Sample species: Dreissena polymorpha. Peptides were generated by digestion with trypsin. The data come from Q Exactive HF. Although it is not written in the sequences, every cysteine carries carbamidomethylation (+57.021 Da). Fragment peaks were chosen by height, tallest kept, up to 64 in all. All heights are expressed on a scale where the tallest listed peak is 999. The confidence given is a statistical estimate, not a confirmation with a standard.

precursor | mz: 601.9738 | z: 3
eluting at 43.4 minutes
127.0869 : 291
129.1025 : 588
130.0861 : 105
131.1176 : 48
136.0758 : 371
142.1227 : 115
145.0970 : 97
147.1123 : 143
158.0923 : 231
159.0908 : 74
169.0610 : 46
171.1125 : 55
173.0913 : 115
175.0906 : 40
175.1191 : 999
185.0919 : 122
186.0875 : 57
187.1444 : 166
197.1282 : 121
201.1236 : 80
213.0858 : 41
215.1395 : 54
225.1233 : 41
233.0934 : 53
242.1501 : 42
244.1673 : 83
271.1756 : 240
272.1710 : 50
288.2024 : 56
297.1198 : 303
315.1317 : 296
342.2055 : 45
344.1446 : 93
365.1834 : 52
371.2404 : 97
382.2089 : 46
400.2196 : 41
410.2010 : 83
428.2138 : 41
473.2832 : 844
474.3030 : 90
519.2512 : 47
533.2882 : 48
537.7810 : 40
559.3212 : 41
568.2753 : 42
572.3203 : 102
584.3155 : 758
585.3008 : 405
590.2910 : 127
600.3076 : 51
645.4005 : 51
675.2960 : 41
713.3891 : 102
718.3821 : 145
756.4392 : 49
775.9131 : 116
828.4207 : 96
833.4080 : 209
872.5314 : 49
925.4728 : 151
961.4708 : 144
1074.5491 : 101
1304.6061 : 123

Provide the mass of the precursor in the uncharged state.
First m/z − 1.00728, then × 3: 1802.900 Da.

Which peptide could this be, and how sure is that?
* LTTAIDDLQDKANTER, probability 0.99

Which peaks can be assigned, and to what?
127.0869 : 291 none
129.1025 : 588 none
130.0861 : 105 none
131.1176 : 48 none
136.0758 : 371 none
142.1227 : 115 none
145.0970 : 97 none
147.1123 : 143 none
158.0923 : 231 y1-NH3
159.0908 : 74 none
169.0610 : 46 none
171.1125 : 55 none
173.0913 : 115 none
175.0906 : 40 none
175.1191 : 999 y1
185.0919 : 122 none
186.0875 : 57 none
187.1444 : 166 a2
197.1282 : 121 b2-H2O
201.1236 : 80 none
213.0858 : 41 none
215.1395 : 54 b2
225.1233 : 41 none
233.0934 : 53 none
242.1501 : 42 none
244.1673 : 83 none
271.1756 : 240 none
272.1710 : 50 none
288.2024 : 56 none
297.1198 : 303 none
315.1317 : 296 none
342.2055 : 45 none
344.1446 : 93 int(IDD)
365.1834 : 52 none
371.2404 : 97 none
382.2089 : 46 none
400.2196 : 41 none
410.2010 : 83 none
428.2138 : 41 none
473.2832 : 844 none
474.3030 : 90 none
519.2512 : 47 y4
533.2882 : 48 none
537.7810 : 40 y9^2+
559.3212 : 41 none
568.2753 : 42 none
572.3203 : 102 none
584.3155 : 758 none
585.3008 : 405 none
590.2910 : 127 y5
600.3076 : 51 none
645.4005 : 51 none
675.2960 : 41 none
713.3891 : 102 none
718.3821 : 145 y6
756.4392 : 49 none
775.9131 : 116 none
828.4207 : 96 none
833.4080 : 209 y7
872.5314 : 49 none
925.4728 : 151 none
961.4708 : 144 y8
1074.5491 : 101 y9
1304.6061 : 123 y11

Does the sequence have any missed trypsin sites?
1 found, after K11.

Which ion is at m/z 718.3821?
The m/z 718.3821 peak is y6, meaning the last 6 residues (KANTER), charge 1+.

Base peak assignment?
That peak, m/z 175.1191, is y1: the last residue (R), charge 1+.

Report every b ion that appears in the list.
b2.